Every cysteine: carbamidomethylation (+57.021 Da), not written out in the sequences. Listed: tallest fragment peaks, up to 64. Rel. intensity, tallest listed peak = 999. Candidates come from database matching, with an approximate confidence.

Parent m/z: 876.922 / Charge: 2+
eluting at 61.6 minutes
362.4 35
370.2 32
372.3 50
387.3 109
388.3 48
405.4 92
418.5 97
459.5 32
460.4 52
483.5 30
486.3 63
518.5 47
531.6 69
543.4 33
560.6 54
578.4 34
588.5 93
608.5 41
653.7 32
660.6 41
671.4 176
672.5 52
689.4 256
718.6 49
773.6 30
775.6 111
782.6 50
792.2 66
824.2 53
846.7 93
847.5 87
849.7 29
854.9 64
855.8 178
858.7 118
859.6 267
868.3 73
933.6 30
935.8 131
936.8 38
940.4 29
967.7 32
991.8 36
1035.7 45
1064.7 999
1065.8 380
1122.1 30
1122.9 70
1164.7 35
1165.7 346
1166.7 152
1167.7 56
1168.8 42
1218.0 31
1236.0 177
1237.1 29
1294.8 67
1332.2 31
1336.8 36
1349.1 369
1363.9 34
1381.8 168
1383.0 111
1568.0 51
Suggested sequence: GKWSETPCFEIATAR (99%)
Chemical formula: C77H117N21O24S | Calculated monoisotopic mass: 1751.8301 Da | Matched intensity: 51% | Bonds covered: 8 of 14 | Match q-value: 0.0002 | Observed mass: 1751.829 Da
Labelled peaks: 418.5 y(4), 531.6 y(5), 660.6 y(6), 967.7 y(8), 1064.7 y(9), 1165.7 y(10), 1294.8 y(11), 1381.8 y(12), 372.3 b(3), 459.5 b(4), 588.5 b(5), 689.4 b(6), 775.6 y(13)-H2O++, 671.4 b(6)-H2O, 868.3 parent-H2O++, 1065.8 y(9) M+1, 1166.7 y(10) M+1, 1383.0 y(12) M+1

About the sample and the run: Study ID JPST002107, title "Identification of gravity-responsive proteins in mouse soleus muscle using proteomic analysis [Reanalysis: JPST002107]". The sample under study is from Mus musculus. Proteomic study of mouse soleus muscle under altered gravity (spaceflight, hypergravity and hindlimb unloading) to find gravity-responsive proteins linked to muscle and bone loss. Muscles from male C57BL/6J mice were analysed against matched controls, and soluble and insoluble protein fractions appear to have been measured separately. Digested with trypsin. Instrument and fragmentation method: LTQ Orbitrap Elite, CID. Fragment tolerance: 0.5 m/z.